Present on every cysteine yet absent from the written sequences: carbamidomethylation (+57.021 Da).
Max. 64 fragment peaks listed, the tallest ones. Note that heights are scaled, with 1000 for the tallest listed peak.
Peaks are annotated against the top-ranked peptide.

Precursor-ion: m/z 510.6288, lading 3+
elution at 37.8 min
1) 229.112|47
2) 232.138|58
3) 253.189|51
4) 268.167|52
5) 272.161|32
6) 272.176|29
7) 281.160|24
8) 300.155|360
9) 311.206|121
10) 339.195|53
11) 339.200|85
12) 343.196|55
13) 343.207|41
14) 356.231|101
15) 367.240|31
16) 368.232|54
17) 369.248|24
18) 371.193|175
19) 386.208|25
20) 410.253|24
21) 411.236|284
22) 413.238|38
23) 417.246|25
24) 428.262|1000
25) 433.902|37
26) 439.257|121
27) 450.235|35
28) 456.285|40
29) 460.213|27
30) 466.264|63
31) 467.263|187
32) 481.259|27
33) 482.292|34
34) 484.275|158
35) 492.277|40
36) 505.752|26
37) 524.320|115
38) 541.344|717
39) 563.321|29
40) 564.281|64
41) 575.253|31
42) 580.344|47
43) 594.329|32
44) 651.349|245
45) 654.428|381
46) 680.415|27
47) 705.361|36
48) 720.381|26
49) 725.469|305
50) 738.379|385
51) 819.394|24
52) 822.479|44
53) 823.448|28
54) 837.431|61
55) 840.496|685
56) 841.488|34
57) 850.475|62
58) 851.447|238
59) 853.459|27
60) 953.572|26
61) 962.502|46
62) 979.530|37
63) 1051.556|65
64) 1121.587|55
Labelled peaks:
- y4, 466.264
- y5 +Q, 594.329
- y6 +G, 651.349
- y7 +S, 738.379
- y8 +L, 851.447
- y9 +Q, 979.530
- y11 +AA, 1121.587
- y7-18, 720.381
- y9-17, 962.502
- y9-18^2+, 481.259
Ranked matches:
1) VLPVAAQLSGQYGVK (99%)
Calculated monoisotopic mass: 1528.8613 Da; Bonds covered: 7 of 14; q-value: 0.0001; Protein: Malate dehydrogenase (mdh, Q57AX1); Species: Brucella abortus; Stretches of unproven order: V1-V4, Y12-K15

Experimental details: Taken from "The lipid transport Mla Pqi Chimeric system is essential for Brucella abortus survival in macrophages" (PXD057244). The biological source of the sample is Brucella abortus. The sample: material: cell lysate; extract: Strep-tag affinity pull-down of MpcA (MagStrep XT beads). Cleaved with trypsin. Run on timsTOF Pro.